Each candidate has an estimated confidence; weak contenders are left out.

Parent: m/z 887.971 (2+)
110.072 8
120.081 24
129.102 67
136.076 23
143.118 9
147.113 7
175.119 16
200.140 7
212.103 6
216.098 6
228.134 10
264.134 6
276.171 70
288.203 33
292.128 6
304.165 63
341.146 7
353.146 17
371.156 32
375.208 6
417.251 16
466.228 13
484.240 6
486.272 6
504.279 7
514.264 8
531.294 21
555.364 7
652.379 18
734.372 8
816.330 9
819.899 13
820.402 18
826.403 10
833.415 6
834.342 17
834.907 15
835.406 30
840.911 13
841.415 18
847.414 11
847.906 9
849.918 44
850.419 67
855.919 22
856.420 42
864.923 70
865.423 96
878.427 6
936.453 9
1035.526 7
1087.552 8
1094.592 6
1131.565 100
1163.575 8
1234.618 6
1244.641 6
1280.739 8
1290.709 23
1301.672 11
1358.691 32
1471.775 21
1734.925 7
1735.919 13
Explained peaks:
immonium F: 120.08
a1: 129.10
y1: 175.12
int. LGG: 228.13
a2: 276.17
y2: 288.20
b2: 304.17
b3: 417.25
y4-H2O: 486.27
y4: 504.28
b5: 531.29
y6: 734.37
y10: 1131.57
y11: 1244.64
y12: 1301.67
y13: 1358.69
y14: 1471.78
What it could be:
* (+57.02)-VFLGGLPSNVTETDLR: 0.60
Neutral mass: 1773.927 Da

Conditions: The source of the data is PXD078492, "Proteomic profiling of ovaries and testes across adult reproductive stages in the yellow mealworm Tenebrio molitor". The sample was sourced from Tenebrio molitor. Conditions of this sample: material: ovary; time: 1 days post-eclosion. Digestion of the proteins employed trypsin. Instrument and fragmentation method: Q Exactive HF, HCD.